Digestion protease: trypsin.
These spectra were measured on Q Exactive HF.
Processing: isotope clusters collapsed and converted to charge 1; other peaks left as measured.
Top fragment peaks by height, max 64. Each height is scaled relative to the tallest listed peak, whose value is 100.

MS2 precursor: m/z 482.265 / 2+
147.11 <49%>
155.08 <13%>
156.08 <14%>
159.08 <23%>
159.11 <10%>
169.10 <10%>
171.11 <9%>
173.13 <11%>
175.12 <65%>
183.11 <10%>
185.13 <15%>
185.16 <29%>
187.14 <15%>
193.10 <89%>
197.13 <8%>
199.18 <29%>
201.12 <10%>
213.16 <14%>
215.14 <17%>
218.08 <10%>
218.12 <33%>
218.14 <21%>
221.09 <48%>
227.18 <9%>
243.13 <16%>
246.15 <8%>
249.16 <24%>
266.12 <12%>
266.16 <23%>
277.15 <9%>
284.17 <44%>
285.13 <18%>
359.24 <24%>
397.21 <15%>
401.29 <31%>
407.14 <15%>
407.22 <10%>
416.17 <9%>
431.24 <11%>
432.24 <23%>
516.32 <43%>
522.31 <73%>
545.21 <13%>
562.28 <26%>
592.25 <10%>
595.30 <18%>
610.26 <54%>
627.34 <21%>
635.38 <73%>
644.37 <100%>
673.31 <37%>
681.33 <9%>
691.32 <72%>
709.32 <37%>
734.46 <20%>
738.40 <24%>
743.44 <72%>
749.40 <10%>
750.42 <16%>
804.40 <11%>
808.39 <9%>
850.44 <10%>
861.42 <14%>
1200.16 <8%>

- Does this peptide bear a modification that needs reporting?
  No.

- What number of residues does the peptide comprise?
  The peptide is 8 residues long.

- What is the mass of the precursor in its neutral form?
  Result 962.515 Da; calc: (m/z − 1.00728) × 2.

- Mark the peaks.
  175.12 is y1 +R; 401.29 is y3 +LL; 516.32 is y4 +D; 644.37 is y5 +Q; 743.44 is y6 +V; 221.09 is b2 +GY; 627.34 is y5-NH3; 193.10 is a2

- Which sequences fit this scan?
  - GYVQDLLR | confident, 99%